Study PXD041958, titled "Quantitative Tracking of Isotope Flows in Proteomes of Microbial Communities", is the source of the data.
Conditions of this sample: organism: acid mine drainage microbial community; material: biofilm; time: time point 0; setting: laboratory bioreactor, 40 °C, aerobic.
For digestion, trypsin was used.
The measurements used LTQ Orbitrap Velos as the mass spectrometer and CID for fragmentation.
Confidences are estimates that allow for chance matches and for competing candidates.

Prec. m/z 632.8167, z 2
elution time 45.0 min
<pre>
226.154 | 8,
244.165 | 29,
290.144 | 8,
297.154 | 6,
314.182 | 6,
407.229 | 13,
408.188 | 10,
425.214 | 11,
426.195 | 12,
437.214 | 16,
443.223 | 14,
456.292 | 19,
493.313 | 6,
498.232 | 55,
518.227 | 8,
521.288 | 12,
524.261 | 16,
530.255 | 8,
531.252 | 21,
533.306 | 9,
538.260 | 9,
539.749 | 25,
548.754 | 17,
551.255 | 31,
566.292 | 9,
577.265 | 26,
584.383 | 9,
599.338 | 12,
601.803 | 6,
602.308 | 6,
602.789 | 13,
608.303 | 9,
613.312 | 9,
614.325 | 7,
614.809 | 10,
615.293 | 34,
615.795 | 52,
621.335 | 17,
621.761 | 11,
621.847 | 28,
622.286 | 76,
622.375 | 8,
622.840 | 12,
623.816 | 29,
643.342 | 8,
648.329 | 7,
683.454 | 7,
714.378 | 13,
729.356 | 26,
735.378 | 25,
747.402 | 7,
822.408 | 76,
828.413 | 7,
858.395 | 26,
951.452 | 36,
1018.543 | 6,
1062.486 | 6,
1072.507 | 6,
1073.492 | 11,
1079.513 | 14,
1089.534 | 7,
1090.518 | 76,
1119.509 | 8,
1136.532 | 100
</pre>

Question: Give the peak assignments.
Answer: y2 +DR (290.144), y3 +F (437.214), y4 +N (551.255), y5 +A (622.286), y6 +I (735.378), y7 +S (822.408), y8 +E (951.452), y9 +Q (1079.513), y10 +G (1136.532), b3 +KGQ (314.182), b4 +E (443.223), b5 +S (530.255), b6 +I (643.342), b7 +A (714.378), b8 +N (828.413), b10 +FD (1090.518), y9-17 (1062.486), y9-18^2+ (531.252), y10-17 (1119.509), b3-17 (297.154), b4-18 (425.214), b4-17 (426.195), b10-18 (1072.507), b10-17 (1073.492), p-18^2+ (623.816)

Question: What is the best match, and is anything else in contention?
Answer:
1) KGQESIANFDR (0.99)